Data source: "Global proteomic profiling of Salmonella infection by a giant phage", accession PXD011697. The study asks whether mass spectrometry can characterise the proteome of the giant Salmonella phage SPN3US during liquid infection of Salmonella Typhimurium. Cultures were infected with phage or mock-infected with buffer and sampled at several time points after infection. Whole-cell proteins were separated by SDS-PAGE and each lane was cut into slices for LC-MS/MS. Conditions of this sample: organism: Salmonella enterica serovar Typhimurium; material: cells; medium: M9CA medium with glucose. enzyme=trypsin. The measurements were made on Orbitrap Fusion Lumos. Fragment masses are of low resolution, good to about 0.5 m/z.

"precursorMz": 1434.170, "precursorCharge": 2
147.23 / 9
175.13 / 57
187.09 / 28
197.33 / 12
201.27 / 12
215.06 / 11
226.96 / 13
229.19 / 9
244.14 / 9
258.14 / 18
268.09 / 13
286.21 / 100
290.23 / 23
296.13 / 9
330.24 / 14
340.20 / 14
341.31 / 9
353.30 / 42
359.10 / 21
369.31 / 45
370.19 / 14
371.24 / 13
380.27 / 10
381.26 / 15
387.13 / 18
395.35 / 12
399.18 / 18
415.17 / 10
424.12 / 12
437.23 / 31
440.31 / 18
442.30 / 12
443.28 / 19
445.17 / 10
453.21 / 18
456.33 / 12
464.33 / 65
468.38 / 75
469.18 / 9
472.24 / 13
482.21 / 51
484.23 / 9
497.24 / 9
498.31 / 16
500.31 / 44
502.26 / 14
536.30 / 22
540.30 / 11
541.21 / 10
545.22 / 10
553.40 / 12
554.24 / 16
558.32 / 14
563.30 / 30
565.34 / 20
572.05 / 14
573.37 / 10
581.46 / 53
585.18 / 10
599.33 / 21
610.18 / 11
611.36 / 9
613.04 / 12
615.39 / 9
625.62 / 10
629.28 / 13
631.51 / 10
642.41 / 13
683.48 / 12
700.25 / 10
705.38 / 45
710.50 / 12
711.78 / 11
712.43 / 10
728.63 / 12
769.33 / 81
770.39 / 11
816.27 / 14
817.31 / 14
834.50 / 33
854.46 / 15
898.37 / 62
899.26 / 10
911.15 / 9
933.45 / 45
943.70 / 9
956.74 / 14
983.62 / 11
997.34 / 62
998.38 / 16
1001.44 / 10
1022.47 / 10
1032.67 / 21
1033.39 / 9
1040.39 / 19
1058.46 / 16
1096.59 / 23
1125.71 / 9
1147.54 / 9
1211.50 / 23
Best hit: EGVITVEEGSGLENELDVVEGM(+15.99)QFDR (65%) or EGVITVEDGTGLQDELDVVEGM(+15.99)QFDR (35%)
Peak labels (best match): y1 +R = 175.13 | y2 +D = 290.23 | y3 +F = 437.23 | y4 +Q = 565.34 | y5 +M(+15.99) = 712.43 | y6 +G = 769.33 | y7 +E = 898.37 | y8 +V = 997.34 | y9 +V = 1096.59 | y10 +D = 1211.50 | b2 +EG = 187.09 | b3 +V = 286.21 | b4 +I = 399.18 | b5 +T = 500.31 | b6 +V = 599.33 | b10 = 1001.44 | b11 +G = 1058.46 | b3-H2O = 268.09 | b4-H2O = 381.26 | b5-H2O = 482.21 | a3 = 258.14 | a5 = 472.24 | y6 13C = 770.39 | y7 13C = 899.26 | y8 13C = 998.38